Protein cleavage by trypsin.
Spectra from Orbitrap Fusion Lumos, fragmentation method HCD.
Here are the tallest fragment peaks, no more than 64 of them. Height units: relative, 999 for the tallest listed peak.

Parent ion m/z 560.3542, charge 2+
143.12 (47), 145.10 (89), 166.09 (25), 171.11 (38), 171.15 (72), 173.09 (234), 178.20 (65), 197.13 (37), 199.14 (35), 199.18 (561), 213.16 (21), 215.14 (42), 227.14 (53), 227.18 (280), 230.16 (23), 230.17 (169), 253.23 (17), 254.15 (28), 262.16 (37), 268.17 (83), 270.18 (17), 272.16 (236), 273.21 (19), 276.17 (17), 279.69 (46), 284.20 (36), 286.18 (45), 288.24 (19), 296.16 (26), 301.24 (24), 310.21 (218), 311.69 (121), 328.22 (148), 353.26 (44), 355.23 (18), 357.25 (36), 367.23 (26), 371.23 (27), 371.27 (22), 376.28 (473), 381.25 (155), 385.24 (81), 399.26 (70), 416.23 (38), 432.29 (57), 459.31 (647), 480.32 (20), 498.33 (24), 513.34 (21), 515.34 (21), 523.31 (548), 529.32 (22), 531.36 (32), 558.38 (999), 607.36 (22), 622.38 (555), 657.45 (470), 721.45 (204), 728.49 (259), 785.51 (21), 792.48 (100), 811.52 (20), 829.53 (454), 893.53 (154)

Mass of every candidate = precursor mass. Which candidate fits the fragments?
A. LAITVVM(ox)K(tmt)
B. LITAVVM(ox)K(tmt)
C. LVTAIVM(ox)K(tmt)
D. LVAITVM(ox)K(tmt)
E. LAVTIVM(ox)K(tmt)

Final answer: B, LITAVVM(ox)K(tmt). Matched fragment ions of the b and y series: 6 for A, 10 for B, 6 for C, 6 for D and 6 for E.

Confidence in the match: very high
Assigned peaks:
376.28: y(1) +K(tmt)
523.31: y(2) +M(ox)
622.38: y(3) +V
721.45: y(4) +V
792.48: y(5) +A
893.53: y(6) +T
227.18: b(2) +LI
328.22: b(3) +T
399.26: b(4) +A
498.33: b(5) +V
459.31: y(2)-CH4SO
558.38: y(3)-CH4SO
657.45: y(4)-CH4SO
728.49: y(5)-CH4SO
829.53: y(6)-CH4SO
310.21: b(3)-H2O
381.25: b(4)-H2O
480.32: b(5)-H2O
199.18: a(2)
371.27: a(4)
143.12: internal AV-CO
145.10: internal TA-CO
171.11: internal AV
171.15: internal VV-CO
173.09: internal TA
197.13: internal IT-H2O
199.14: internal VV
215.14: internal IT
254.15: internal TAV-H2O
268.17: internal ITA-H2O
270.18: internal AVV
272.16: internal TAV
286.18: internal ITA
371.23: internal TAVV
385.24: internal ITAV
230.17: whole tag